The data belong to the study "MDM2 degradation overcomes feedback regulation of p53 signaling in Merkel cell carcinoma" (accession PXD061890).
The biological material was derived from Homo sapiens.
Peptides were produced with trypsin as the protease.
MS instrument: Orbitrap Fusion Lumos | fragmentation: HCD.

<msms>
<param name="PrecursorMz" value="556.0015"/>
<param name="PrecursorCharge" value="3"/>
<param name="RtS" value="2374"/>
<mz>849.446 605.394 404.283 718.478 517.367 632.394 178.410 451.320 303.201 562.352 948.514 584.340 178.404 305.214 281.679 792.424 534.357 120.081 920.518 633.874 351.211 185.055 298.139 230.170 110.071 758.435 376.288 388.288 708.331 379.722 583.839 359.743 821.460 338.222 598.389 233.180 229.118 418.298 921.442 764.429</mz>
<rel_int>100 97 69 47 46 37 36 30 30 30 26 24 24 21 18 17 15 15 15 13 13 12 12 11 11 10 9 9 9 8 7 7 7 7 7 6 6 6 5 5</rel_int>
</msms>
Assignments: 229.118 is int ID | 303.201 is y3 2+ | 305.214 is tag ion | 359.743 is y4 2+ | 376.288 is a1 | 404.283 is b1 | 451.320 is y1 | 517.367 is b2 | 534.357 is y2 | 605.394 is y3 | 632.394 is b3 | 718.478 is y4 | 764.429 is a4 | 792.424 is b4 | 849.446 is b5 | 920.518 is a6 | 948.514 is b6
Peptide candidates:
- (+304.21)-VIDC(+57.02)GVLAT(-18.01)K(+304.21), probability 0.90
Formula: C62[13C]14H130N14[15N]4O20S; Theoretical neutral mass: 1664.9781 Da; Precursor error: +2.8 ppm; Cleavages seen: 9 of 9; Protein: NK-tumor recognition protein (NKTR, P30414); Position in protein: 170-179; Protein's organism: Homo sapiens; Precursor neutral mass: 1664.983 Da